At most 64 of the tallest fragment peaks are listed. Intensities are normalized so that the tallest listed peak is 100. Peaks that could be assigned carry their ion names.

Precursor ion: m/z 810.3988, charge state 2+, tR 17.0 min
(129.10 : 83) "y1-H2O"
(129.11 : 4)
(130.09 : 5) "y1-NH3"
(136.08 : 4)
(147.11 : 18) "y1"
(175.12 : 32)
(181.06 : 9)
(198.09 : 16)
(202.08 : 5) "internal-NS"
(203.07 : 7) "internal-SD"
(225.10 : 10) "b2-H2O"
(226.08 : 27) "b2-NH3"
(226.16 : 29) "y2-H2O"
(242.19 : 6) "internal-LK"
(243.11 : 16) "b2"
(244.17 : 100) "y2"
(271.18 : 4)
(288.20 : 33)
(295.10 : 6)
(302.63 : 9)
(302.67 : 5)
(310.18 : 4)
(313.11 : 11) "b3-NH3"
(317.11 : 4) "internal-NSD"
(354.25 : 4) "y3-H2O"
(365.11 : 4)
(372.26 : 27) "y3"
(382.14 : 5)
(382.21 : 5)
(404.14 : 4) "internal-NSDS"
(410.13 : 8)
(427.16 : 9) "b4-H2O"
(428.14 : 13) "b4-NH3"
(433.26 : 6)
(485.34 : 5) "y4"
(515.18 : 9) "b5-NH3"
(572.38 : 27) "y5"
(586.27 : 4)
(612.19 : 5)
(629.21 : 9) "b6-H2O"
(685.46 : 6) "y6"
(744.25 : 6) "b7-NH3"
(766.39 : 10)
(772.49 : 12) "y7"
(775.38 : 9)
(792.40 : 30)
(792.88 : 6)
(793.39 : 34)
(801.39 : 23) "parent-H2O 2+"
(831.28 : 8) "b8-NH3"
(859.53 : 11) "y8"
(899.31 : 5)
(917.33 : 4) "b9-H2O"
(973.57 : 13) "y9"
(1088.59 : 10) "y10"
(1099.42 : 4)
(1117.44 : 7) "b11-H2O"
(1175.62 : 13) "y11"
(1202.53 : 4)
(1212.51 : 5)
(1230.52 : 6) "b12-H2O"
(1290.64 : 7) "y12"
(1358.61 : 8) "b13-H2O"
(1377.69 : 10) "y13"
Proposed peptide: QNSDSDNSSISLKPK
Probability correct: 99%
Not ruled out: -
Modified residues: none; Chemical formula: C65H110N20O28; Calculated mass: 1618.7798 Da; Precursor mass error: +2.0 ppm; Bond coverage: 13 of 14; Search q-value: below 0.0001; Source protein: Serine/threonine-protein phosphatase PGAM5, mitochondrial (A0A068Y3Q2); Protein positions: 65-79; Protein's organism: Echinococcus multilocularis

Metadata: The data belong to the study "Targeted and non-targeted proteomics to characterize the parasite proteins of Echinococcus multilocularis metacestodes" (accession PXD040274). Origin (species): Echinococcus multilocularis. The sample: material: metacestode vesicle tissue; method: nanoLC C18, Q Exactive, data-dependent label-free. Proteolytic enzyme: trypsin. Fragmentation = HCD.